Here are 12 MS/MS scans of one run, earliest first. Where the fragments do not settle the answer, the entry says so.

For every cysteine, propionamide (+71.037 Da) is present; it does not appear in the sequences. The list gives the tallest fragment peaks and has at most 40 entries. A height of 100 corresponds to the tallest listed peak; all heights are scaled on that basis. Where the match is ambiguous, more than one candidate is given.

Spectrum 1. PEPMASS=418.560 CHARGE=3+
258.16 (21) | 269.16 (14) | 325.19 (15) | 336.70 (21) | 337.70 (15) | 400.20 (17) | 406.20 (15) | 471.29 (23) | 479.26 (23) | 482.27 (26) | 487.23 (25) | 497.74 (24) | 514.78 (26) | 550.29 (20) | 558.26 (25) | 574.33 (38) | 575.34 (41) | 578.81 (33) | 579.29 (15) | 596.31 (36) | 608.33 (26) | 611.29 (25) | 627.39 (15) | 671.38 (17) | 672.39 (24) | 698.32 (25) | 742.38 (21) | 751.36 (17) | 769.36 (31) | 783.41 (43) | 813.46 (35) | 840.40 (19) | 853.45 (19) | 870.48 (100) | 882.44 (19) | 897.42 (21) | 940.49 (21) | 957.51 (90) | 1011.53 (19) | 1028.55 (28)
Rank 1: PGAASGGERPNLK
Reliability: 99%
Calculated mass: 1252.6524 Da
Peaks accounted for: internal PNL = 325.19 | internal GGER = 400.20 | y4 = 471.29 | y9^2 = 479.26 | b11^2 = 497.74 | y10^2 = 514.78 | y11^2 = 550.29 | y12^2 = 578.81 | y5 = 627.39 | y7 = 813.46 | y8-NH3 = 853.45 | y8 = 870.48 | y9-NH3 = 940.49 | y9 = 957.51 | y10-NH3 = 1011.53 | y10 = 1028.55

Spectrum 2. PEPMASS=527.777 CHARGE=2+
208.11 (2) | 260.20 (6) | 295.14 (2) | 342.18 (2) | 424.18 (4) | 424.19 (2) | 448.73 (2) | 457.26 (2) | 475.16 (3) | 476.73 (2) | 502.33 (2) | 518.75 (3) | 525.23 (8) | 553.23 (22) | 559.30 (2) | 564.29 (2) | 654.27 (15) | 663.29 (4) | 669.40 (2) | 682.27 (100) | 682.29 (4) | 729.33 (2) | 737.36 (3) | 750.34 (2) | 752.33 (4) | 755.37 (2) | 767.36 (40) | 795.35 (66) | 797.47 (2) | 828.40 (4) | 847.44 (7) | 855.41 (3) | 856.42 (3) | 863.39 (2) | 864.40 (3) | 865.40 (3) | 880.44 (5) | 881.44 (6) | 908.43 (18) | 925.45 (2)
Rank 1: no confident match

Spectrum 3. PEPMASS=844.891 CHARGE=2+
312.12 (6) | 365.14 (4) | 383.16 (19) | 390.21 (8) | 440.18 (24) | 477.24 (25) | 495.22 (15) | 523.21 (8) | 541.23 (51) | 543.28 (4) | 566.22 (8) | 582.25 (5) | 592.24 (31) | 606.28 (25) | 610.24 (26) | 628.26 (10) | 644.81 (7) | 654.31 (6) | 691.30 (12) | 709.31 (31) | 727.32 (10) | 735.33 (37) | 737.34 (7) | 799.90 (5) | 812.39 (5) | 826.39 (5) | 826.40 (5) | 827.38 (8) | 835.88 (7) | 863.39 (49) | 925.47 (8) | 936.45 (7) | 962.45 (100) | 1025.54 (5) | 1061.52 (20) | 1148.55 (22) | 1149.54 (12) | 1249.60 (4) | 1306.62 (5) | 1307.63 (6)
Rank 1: [Glu->pyro-Glu]-EAEAGTSVVQEESSAGR
Reliability: 70%
Peaks accounted for: b3 = 312.12 | b4-H2O = 365.14 | b4 = 383.16 | y4 = 390.21 | b5 = 440.18 | y5 = 477.24 | b6-H2O = 523.21 | b6 = 541.23 | y6 = 606.28 | b7-H2O = 610.24 | b7 = 628.26 | y13-H2O^2 = 644.81 | b8-H2O = 709.31 | b8 = 727.32 | y7 = 735.33 | b9 = 826.39 | precursor-H2O^2 = 835.88 | y8 = 863.39 | b10-H2O = 936.45 | y9 = 962.45 | y10 = 1061.52 | y11 = 1148.55 | y12 = 1249.60 | y13 = 1306.62 | y13+i = 1307.63

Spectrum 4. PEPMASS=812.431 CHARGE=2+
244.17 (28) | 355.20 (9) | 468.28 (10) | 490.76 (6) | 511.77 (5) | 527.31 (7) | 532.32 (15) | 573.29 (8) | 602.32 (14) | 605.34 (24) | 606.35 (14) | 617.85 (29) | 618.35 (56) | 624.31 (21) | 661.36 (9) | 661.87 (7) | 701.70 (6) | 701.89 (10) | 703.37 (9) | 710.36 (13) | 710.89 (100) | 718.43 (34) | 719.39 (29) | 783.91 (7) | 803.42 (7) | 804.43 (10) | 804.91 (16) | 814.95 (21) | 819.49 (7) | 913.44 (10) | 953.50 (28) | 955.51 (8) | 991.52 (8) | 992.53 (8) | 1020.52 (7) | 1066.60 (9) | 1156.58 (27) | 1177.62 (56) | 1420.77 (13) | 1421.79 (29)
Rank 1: VSPAIHIT[HexNAc]AATDPK
Reliability: 55%
Other contenders: VSPAIHITAAT[HexNAc]DPK (confidence 10%)
Too few site-determining ions to place the modification firmly.
Peaks accounted for for the leading candidate: y2 = 244.17 | b4 = 355.20 | b5 = 468.28 | internal PAIHI = 532.32 | y6 = 602.32 | b6 = 605.34 | b7 = 718.43 | y12^2 = 719.39 | precursor-H2O^2 = 803.42 | y9 = 1156.58

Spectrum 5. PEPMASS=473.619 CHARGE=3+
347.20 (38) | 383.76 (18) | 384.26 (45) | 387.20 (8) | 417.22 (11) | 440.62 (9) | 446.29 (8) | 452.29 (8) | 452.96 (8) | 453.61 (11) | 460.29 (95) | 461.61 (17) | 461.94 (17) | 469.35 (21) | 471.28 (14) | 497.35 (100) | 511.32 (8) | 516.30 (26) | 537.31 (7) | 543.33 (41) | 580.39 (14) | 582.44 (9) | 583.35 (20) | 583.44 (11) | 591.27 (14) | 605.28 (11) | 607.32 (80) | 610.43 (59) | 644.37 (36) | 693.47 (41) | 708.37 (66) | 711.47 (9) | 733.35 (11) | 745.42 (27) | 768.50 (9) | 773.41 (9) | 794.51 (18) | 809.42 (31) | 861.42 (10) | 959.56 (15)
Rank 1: LK[Methyl]GAILTTM[Oxidation]LATR
Reliability: 85%
Calculated mass: 1417.8327 Da
Peaks accounted for: y3 = 347.20 | b4 = 384.26 | precursor-CH4SO^3 = 452.29 | y4 = 460.29 | a5 = 469.35 | b9-H2O^2 = 471.28 | b5 = 497.35 | y5-CH4SO = 543.33 | y5 = 607.32 | b6 = 610.43 | y12-H2O^2 = 644.37 | b7-H2O = 693.47 | y6 = 708.37 | b7 = 711.47 | y7-CH4SO = 745.42 | b8-H2O = 794.51 | y7 = 809.42 | b9 = 959.56

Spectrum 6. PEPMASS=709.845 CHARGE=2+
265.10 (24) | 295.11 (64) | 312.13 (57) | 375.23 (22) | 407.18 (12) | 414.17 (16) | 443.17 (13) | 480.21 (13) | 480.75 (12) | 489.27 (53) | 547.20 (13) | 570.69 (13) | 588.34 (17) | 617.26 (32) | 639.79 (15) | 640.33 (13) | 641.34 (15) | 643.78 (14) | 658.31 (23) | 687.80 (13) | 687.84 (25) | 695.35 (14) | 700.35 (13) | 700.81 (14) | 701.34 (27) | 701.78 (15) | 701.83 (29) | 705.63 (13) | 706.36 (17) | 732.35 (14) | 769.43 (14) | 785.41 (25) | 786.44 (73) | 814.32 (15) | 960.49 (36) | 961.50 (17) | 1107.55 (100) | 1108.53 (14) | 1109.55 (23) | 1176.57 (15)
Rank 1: NQS[Dehydrated]FCPTVNLDK
Reliability: 90%
Calculated mass: 1417.6660 Da
Species: Homo sapiens
Peaks accounted for: b3-NH3 = 295.11 | b3 = 312.13 | y3 = 375.23 | y8^2 = 480.75 | y4 = 489.27 | y5 = 588.34 | internal PTVNLD = 640.33 | precursor-NH3^2 = 701.34 | precursor-NH3^2+i = 701.83 | y7 = 786.44 | b7-NH3 = 814.32 | y8 = 960.49 | y9 = 1107.55 | y10 = 1176.57

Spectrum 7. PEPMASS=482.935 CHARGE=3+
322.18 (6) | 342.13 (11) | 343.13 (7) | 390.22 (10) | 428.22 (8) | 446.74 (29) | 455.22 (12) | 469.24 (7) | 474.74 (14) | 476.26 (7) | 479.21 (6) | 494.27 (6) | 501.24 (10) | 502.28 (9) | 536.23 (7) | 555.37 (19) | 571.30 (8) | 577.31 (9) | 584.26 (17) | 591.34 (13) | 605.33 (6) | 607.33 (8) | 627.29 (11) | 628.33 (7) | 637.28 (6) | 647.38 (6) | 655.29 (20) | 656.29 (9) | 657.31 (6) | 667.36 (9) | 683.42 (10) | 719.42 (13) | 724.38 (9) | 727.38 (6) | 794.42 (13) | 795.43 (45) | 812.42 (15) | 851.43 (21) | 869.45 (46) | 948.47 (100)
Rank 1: ITVGKPEDIEAFK
Reliability: 75%
Peaks accounted for: internal PED = 342.13 | internal PEDI = 455.22 | y8^2 = 474.74 | y4-H2O = 476.26 | y4 = 494.27 | b11^2 = 577.31 | internal PEDIE = 584.26 | internal PEDIEA = 655.29 | y12^2 = 667.36 | y7 = 851.43 | y8 = 948.47

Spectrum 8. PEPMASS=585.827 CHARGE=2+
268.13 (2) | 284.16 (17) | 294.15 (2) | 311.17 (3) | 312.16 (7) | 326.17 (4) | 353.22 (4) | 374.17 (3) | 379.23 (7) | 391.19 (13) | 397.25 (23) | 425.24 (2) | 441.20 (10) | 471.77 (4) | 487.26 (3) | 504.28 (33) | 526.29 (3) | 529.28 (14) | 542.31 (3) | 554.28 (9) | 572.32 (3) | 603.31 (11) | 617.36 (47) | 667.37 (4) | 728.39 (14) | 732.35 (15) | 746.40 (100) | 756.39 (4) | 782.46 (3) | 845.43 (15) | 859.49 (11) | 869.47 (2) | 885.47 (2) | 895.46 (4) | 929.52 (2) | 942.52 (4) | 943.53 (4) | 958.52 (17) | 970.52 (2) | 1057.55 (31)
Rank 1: IDT[Dehydrated]IEIITDR
Reliability: 85%
Calculated mass: 1169.6292 Da
Species: Homo sapiens
Peaks accounted for: a3 = 284.16 | b3-H2O = 294.15 | b3 = 312.16 | internal T[Dehydrated]IE = 326.17 | y3-NH3 = 374.17 | y3 = 391.19 | a4 = 397.25 | b4 = 425.24 | internal DT[Dehydrated]IE = 441.20 | y8^2 = 471.77 | y4-NH3 = 487.26 | y4 = 504.28 | a5 = 526.29 | y9^2 = 529.28 | b5 = 554.28 | y5 = 617.36 | b6 = 667.37 | y6-H2O = 728.39 | y6 = 746.40 | y7 = 859.49 | y8 = 942.52 | y8+i = 943.53 | y9 = 1057.55

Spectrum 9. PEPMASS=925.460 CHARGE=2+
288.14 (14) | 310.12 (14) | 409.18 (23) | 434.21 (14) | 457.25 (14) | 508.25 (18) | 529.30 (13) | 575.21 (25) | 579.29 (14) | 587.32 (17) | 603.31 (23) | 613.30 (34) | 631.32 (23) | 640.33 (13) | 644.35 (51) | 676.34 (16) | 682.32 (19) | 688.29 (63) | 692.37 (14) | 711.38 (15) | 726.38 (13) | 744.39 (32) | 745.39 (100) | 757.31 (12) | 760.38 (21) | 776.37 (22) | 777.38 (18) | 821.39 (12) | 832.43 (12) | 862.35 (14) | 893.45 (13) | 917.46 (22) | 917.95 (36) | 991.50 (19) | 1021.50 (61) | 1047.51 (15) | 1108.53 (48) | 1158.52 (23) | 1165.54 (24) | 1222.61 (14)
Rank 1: N[Deamidated]HGVVALGDTVEEAFYK
Reliability: 70%
Peaks accounted for: b3 = 310.12 | b4 = 409.18 | y3 = 457.25 | b5 = 508.25 | b6 = 579.29 | b7 = 692.37 | b11-NH3 = 1047.51 | y10 = 1158.52

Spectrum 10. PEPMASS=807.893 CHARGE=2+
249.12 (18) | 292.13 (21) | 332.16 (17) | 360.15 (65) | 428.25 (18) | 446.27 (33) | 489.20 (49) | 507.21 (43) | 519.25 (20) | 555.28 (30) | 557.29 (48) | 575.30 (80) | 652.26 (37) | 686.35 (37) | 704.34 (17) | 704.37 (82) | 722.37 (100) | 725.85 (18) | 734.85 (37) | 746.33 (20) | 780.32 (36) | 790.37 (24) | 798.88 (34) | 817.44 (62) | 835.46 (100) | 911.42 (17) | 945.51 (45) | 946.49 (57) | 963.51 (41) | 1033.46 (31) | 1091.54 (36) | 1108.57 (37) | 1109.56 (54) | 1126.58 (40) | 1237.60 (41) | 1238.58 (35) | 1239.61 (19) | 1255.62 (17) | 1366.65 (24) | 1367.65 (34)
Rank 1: FTE[Dehydrated]EYQLFEELGK
Reliability: 45%
Other contenders: FTEE[Dehydrated]YQLFEELGK (confidence 35%)
Too few site-determining ions to place the modification firmly.
Peaks accounted for for the leading candidate: b2 = 249.12 | internal YQ = 292.13 | a3 = 332.16 | b3 = 360.15 | y4-H2O = 428.25 | y4 = 446.27 | b4 = 489.20 | internal LFEE = 519.25 | y9-NH3^2 = 555.28 | y5-H2O = 557.29 | y5 = 575.30 | b5 = 652.26 | y6-H2O = 704.37 | y6 = 722.37 | y12-NH3^2 = 725.85 | b6 = 780.32 | precursor-H2O^2 = 798.88 | y7-H2O = 817.44 | y7 = 835.46 | y8-H2O = 945.51 | y8-NH3 = 946.49 | y8 = 963.51 | y9-H2O = 1108.57 | y9-NH3 = 1109.56 | y9 = 1126.58 | y10-H2O = 1237.60 | y10-NH3 = 1238.58 | y10 = 1255.62 | y11 = 1366.65 | y11+i = 1367.65

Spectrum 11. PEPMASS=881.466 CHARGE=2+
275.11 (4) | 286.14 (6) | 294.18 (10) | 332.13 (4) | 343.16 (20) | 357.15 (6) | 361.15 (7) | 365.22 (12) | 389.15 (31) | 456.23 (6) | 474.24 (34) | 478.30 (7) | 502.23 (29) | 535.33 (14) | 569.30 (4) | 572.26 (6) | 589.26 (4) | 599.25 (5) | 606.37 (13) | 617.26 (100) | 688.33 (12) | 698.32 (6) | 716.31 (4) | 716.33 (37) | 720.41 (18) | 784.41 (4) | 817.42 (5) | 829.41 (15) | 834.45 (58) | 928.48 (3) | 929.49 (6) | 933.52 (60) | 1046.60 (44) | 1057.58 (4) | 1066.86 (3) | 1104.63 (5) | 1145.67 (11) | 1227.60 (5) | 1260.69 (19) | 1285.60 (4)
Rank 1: [Glu->pyro-Glu]-EYGGLDVLVNNAGIAFK
Reliability: 75%
Peaks accounted for: b2 = 275.11 | internal GLD = 286.14 | y2 = 294.18 | b3 = 332.13 | internal GGLD = 343.16 | internal NNAG = 357.15 | a4 = 361.15 | y3 = 365.22 | b4 = 389.15 | a5 = 474.24 | y4 = 478.30 | b5 = 502.23 | y5 = 535.33 | a6 = 589.26 | b6-H2O = 599.25 | y6 = 606.37 | b6 = 617.26 | a7 = 688.33 | b7-H2O = 698.32 | b7 = 716.33 | y7 = 720.41 | y8-NH3 = 817.42 | b8 = 829.41 | y8 = 834.45 | b9 = 928.48 | y9 = 933.52 | y10 = 1046.60 | y11 = 1145.67 | b12 = 1227.60 | y12 = 1260.69

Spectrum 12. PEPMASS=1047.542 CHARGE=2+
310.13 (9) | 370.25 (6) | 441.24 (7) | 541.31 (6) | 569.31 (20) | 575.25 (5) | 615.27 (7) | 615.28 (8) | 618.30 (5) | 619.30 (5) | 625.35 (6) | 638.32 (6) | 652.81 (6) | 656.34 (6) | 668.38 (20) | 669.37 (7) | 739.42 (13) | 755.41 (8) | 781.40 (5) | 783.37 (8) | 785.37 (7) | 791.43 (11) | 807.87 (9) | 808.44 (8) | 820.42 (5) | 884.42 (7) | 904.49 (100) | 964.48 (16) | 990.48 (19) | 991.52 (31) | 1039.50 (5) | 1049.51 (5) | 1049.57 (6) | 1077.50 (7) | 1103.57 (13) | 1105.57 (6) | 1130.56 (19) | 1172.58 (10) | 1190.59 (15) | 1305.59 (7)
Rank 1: TQEFIEELLSPPFGGLVAF
Reliability: 60%
Peaks accounted for: internal PPFGGL = 569.31 | b5 = 619.30 | y9 = 904.49 | b8 = 990.48 | y10 = 991.52 | b9 = 1103.57 | b10-H2O = 1172.58 | b10 = 1190.59

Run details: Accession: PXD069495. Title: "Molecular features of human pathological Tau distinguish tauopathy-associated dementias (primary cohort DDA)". Taxon: Homo sapiens. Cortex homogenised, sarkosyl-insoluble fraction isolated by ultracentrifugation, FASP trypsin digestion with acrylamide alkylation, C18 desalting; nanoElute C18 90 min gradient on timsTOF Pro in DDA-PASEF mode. Recorded for this sample: material: cerebral cortex; clinical group: chronic traumatic encephalopathy; extract: sarkosyl-insoluble fraction. The protease here was trypsin. The peptides were measured on timsTOF Pro.